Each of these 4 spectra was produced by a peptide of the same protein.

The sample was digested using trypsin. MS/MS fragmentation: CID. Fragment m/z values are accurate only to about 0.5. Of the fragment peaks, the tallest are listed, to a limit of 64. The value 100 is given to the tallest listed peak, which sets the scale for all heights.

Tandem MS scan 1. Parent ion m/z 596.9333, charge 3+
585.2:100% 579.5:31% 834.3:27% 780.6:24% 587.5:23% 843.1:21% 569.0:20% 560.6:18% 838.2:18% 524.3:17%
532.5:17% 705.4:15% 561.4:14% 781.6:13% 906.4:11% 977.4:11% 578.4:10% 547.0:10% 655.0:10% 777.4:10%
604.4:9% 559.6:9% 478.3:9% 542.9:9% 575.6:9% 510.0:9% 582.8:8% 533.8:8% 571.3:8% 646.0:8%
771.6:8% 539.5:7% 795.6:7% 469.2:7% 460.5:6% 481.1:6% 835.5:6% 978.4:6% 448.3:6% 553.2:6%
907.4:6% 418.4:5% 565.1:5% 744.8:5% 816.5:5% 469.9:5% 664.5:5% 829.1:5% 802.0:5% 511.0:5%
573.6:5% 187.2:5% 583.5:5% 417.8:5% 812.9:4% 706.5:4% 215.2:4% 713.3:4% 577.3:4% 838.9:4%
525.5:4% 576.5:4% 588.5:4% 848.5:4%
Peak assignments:
y5 604.4
y6 +T 705.4
y7 +E 834.3
y7²⁺ 417.8
y11²⁺ 655.0
y13²⁺ +NH 780.6
y14²⁺ +D 838.2
b4 481.1
b5 +P 578.4
b8²⁺ +M[Oxidation]TE 478.3
b9²⁺ +E 542.9
b9-H2O²⁺ 533.8
b10-NH3²⁺ 585.2
y6 iso1 706.5
y7 iso1 835.5
Potential peptides:
1. NDNHPM[Oxidation]TEETWATVK: very high, 99%

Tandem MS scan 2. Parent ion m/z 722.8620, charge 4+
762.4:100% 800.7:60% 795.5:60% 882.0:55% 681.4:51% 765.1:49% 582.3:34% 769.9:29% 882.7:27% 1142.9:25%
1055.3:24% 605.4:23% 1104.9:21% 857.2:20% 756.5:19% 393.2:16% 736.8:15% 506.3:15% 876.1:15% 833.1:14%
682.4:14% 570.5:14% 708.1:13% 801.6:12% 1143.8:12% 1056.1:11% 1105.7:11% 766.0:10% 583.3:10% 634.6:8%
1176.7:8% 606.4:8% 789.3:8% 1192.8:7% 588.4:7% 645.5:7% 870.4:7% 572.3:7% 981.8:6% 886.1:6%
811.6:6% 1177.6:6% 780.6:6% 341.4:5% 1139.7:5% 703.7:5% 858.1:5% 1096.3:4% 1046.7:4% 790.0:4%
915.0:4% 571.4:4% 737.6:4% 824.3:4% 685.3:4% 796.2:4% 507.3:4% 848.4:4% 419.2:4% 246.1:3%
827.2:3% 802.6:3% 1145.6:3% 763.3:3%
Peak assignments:
y4 419.2
y5 +Y 582.3
y6 +V 681.4
y6²⁺ 341.4
y7 +V 780.6
y10 +PDF 1139.7
y10²⁺ 570.5
y11²⁺ +K 634.6
y12²⁺ +F 708.1
y13²⁺ +N 765.1
y14²⁺ +A 800.7
y15²⁺ +L 857.2
y20²⁺ 1142.9
y21³⁺ +V 795.5
y22³⁺ +I 833.1
y23³⁺ +F 882.0
b2 +NM 246.1
b3 +F 393.2
b4 +I 506.3
b5 +V 605.4
b10 1176.7
b14²⁺ 811.6
b18²⁺ 1055.3
b19²⁺ +V 1104.9
b6-NH3 685.3
b16-H2O²⁺ 915.0
y20³⁺ or y7-H2O 762.4
b4 iso1 507.3
y5 iso1 583.3
b5 iso1 606.4
y6 iso1 682.4
b10 iso1 1177.6
Potential peptides:
1. NMFIVPTDEELANFKPDFVVYNASK: very high, 99%

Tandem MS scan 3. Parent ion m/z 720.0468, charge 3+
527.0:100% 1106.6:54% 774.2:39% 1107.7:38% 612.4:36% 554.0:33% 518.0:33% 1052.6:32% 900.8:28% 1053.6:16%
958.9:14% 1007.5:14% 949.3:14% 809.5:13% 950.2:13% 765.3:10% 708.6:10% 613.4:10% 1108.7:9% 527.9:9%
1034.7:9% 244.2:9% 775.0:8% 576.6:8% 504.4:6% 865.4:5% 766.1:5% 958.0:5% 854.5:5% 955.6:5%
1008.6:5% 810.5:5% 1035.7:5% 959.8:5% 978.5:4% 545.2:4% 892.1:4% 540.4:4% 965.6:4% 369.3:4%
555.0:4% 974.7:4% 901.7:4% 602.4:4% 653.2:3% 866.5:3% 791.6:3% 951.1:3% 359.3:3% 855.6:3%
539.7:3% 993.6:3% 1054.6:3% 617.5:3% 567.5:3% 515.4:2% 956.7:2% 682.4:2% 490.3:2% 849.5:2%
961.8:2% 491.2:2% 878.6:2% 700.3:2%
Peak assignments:
y2 +PK 244.2
y3 +D 359.3
y5 +GV 515.4
y6 +P 612.4
y8 +EL 854.5
y9 +T 955.6
y10 +P 1052.6
y10²⁺ 527.0
y17²⁺ 958.9
b5 617.5
b8 +NFE 1007.5
b9 +V 1106.6
b9²⁺ 554.0
b10²⁺ +P 602.4
b13²⁺ +TEL 774.2
b16²⁺ +PGV 900.8
b17²⁺ +D 958.0
y10-H2O²⁺ 518.0
b12-H2O²⁺ 708.6
b17-H2O²⁺ 949.3
b13-H2O²⁺ or b13-NH3²⁺ 765.3
y6 iso1 613.4
y8 iso1 855.6
y9 iso1 956.7
b8 iso1 1008.6
y10 iso1 1053.6
b9 iso1 1107.7
Potential peptides:
1. KIPMFNFEVPTELPGVDPK: very high, 99%

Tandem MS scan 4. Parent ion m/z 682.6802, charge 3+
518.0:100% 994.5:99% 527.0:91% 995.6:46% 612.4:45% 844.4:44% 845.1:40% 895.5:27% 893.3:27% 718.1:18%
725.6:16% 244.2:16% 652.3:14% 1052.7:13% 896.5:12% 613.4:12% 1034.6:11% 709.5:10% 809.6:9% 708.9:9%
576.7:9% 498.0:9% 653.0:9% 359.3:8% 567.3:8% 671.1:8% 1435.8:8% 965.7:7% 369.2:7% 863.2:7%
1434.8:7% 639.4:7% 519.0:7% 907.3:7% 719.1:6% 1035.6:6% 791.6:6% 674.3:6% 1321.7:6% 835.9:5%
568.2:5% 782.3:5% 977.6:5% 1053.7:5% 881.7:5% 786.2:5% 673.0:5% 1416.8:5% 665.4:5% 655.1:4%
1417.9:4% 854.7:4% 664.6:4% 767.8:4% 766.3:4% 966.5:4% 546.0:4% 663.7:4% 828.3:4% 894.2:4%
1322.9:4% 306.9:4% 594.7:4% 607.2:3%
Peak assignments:
y2 +PK 244.2
y3 +D 359.3
y6 +PGV 612.4
y6²⁺ 306.9
y7 +L 725.6
y10 +PTE 1052.7
y10²⁺ 527.0
y11²⁺ +V 576.7
y15²⁺ 845.1
b7 895.5
b8 +V 994.5
b8²⁺ 498.0
b11 +PTE 1321.7
b12 +L 1434.8
b12²⁺ 718.1
b15²⁺ +PGV 844.4
y10-H2O 1034.6
y10-H2O²⁺ 518.0
y11-H2O²⁺ 567.3
b11-H2O²⁺ 652.3
b12-H2O 1416.8
b12-H2O²⁺ 708.9
y6 iso1 613.4
b7 iso1 896.5
b8 iso1 995.6
y10 iso1 1053.7
b11 iso1 1322.9
b12-H2O iso1 1417.9
b12 iso1 1435.8
Potential peptides:
1. IPM[Oxidation]FNFEVPTELPGVDPK: very high, 99%

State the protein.
Phosphoenolpyruvate carboxykinase (ATP) (pckA, A0A1M6AEM9, Butyrivibrio fibrisolvens).

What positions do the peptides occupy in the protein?
NDNHPMTEETWATVK (85-99), NMFIVPTDEELANFKPDFVVYNASK (143-167), KIPMFNFEVPTELPGVDPK (471-489), IPMFNFEVPTELPGVDPK (472-489).

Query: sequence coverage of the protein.
59 of 537 residues; coverage 11%.